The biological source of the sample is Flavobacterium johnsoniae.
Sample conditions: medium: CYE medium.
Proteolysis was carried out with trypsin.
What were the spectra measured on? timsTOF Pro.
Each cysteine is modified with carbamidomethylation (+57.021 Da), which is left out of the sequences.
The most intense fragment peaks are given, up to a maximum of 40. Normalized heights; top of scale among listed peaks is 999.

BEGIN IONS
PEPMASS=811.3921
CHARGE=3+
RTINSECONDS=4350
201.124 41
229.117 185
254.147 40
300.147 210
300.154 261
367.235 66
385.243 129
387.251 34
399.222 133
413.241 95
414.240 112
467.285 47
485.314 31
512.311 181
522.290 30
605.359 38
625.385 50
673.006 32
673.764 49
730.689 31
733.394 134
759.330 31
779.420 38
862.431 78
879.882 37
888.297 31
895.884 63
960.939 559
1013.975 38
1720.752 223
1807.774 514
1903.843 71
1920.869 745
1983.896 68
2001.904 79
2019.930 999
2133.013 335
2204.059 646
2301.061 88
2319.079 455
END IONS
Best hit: IDAIVISTQHDDFDEEAAMLAK, very likely, 90%
Chemical formula: C105H166N26O38S | Intensity explained: 86% | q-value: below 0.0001
Fragment matches: a2 201.124, b2 229.117, b3 300.154, a4 385.243, internal-DAIV 399.222, b4 413.241, b5 512.311, b6 625.385, y7 733.394, y8 862.431, y16-NH3++ 895.884, y17++ 960.939, y15 1720.752, y16 1807.774, y17-NH3 1903.843, y17 1920.869, y18-H2O 2001.904, y18 2019.930, y19 2133.013, y20 2204.059, y21-H2O 2301.061, y21 2319.079